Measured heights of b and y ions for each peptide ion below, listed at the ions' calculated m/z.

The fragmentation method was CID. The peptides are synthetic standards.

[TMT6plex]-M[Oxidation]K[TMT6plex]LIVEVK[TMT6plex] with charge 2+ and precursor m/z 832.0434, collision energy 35
376.276 799 y1
377.206 170 b1
475.344 999 y2
480.819 20 b4 2+
530.354 40 b5 2+
594.875 200 b6 2+
604.387 460 y3
643.944 260 y7 2+
644.409 160 b7 2+
703.455 440 y4
734.464 110 b2
816.539 330 y5
847.548 110 b3
929.623 210 y6
960.632 240 b4
1059.700 310 b5
1188.743 679 b6
1286.881 200 y7
1287.811 480 b7

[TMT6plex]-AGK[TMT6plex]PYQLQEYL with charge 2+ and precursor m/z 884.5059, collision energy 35
552.266 125 y4
608.876 125 b7 2+
672.906 375 b8 2+
715.487 125 b3
737.427 999 b9 2+
818.959 874 b10 2+

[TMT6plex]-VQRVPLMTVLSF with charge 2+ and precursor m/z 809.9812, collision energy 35
253.118 20 y2
329.239 20 b1
457.297 10 b2
461.805 30 b6 2+
527.326 50 b7 2+
577.849 310 b8 2+
613.398 280 b3
627.384 739 b9 2+
683.926 999 b10 2+
697.359 30 y6
712.467 130 b4
727.442 430 b11 2+
907.496 20 y8
922.604 40 b6
1053.644 60 b7
1154.692 50 b8
1162.665 20 y10
1253.760 90 b9
1290.724 30 y11
1366.844 40 b10

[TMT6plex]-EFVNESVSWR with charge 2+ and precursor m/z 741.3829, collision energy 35
359.213 430 b1
361.198 70 y2
439.212 10 y7 2+
448.230 140 y3
506.281 480 b2
547.299 80 y4
562.280 30 y9 2+
605.350 420 b3
634.331 999 y5
719.393 460 b4
763.373 100 y6
848.435 889 b5
877.416 539 y7
935.467 390 b6
976.485 440 y8
1034.536 470 b7
1121.568 390 b8
1123.553 989 y9
1307.647 170 b9

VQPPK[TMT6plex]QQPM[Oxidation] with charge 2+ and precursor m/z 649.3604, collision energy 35
228.134 10 b2
263.106 20 y2
535.797 999 y7 2+
566.837 20 b8 2+
1035.615 40 b7
1070.587 60 y7

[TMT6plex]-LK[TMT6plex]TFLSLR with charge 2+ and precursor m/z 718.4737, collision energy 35
288.203 40 y2
343.254 140 b1
375.235 100 y3
474.818 290 b4 2+
488.319 120 y4
531.360 490 b5 2+
547.350 170 y7 2+
574.876 999 b6 2+
631.418 559 b7 2+
635.388 110 y5
700.512 500 b2
736.435 210 y6
801.560 60 b3
948.628 160 b4
1061.712 230 b5
1093.693 250 y7
1148.744 290 b6
1261.828 390 b7

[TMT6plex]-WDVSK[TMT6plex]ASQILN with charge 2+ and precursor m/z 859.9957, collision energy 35
416.250 20 b1
487.287 10 y4
501.811 50 y7 2+
531.276 130 b2
537.821 40 b5 2+
545.327 20 y8 2+
573.340 50 b6 2+
574.320 10 y5
616.856 70 b7 2+
630.345 70 b3
645.357 20 y6
652.375 10 y10 2+
680.885 430 b8 2+
717.377 50 b4
737.427 759 b9 2+
793.969 999 b10 2+
1002.615 20 y7
1074.635 20 b5
1089.646 30 y8
1145.672 30 b6
1188.715 60 y9
1232.704 30 b7
1303.742 20 y10
1360.763 10 b8
1473.847 20 b9

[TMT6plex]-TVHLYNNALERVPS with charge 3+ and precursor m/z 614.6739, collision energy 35
203.103 120 y2
229.640 80 y4 2+
284.176 110 b3 2+
302.171 20 y3
331.218 10 b1
340.718 160 b4 2+
350.703 10 y6 2+
386.222 10 y7 2+
422.250 90 b5 2+
430.286 80 b2
443.243 30 y8 2+
458.272 80 y4
479.271 170 b6 2+
500.265 30 y9 2+
536.293 220 b7 2+
567.345 210 b3
571.811 400 b8 2+
587.315 290 y5
628.353 70 b9 2+
680.429 80 b4
692.875 60 b10 2+
700.399 250 y6
706.868 30 y12 2+
756.402 50 y13 2+
770.925 110 b11 2+
771.436 210 y7
820.460 999 b12 2+
843.493 250 b5
885.479 140 y8
957.536 10 b6
999.522 90 y9
1071.578 60 b7
1162.585 30 y10

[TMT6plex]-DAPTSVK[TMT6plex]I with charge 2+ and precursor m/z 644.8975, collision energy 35
345.197 739 b1
388.758 250 y5 2+
416.234 470 b2
472.803 20 y7 2+
489.360 270 y2
513.287 80 b3
579.350 719 b7 2+
588.428 999 y3
614.335 90 b4
675.460 110 y4
701.367 100 b5
776.508 70 y5
800.435 130 b6
873.561 829 y6
944.598 470 y7

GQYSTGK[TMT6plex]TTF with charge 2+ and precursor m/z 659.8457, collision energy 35
267.134 115 y2
349.151 218 b3
368.182 115 y3
391.734 26 y5 2+
436.183 102 b4
442.258 51 y6 2+
476.258 90 b7 2+
485.774 90 y7 2+
526.782 320 b8 2+
537.230 154 b5
567.306 999 y8 2+
577.306 819 b9 2+
594.252 64 b6
631.335 38 y9 2+
725.440 128 y4
782.461 602 y5
883.509 384 y6
951.510 538 b7
970.541 525 y7
1052.557 218 b8
1133.604 218 y8

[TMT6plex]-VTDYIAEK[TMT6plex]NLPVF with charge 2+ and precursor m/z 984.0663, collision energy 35
329.239 30 b1
430.286 10 b2
545.313 230 b3
589.334 10 y5
630.382 20 y9 2+
689.903 70 b8 2+
708.377 70 b4
711.913 20 y10 2+
746.924 579 b9 2+
769.427 30 y11 2+
803.466 999 b10 2+
819.951 30 y12 2+
821.461 90 b5
851.993 190 b11 2+
892.498 110 b6
901.527 519 b12 2+
946.592 360 y6
1021.540 60 b7
1075.635 40 y7
1146.672 60 y8
1259.756 40 y9
1378.798 20 b8
1422.819 150 y10
1492.841 20 b9
1537.846 20 y11
1605.925 60 b10
1638.894 40 y12